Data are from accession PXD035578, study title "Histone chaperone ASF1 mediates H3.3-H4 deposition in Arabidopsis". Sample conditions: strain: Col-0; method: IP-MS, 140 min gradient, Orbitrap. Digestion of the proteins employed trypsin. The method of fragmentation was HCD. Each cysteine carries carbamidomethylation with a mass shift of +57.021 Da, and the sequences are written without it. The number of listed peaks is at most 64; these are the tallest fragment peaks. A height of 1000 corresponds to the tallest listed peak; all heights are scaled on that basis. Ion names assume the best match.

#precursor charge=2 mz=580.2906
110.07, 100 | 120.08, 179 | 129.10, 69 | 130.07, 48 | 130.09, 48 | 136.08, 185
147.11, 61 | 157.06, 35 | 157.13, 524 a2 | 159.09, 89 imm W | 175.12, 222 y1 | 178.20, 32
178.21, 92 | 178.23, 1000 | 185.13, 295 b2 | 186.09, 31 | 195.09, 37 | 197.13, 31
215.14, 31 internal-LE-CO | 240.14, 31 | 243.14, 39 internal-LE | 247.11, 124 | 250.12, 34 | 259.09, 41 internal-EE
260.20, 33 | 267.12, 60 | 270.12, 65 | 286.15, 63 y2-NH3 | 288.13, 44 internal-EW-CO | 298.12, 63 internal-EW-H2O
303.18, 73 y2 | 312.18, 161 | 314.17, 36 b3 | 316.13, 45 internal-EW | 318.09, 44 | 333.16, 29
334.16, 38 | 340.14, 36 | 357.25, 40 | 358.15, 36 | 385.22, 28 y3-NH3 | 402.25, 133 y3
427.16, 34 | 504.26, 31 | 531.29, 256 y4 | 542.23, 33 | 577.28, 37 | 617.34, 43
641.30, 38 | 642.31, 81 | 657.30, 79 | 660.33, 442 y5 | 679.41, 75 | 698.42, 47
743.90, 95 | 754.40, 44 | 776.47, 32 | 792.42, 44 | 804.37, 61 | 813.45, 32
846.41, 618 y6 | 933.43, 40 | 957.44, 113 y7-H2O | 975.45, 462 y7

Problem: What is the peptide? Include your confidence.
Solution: ALEWEEVQR
Conf.: 99%
Competing matches: none found
Apparently also in the isolation window: HGYIGEFEYVDDHR [z=3] - b2 195.09, y2 312.18, y4 542.23, y5 641.30, b6 657.30, b7 804.37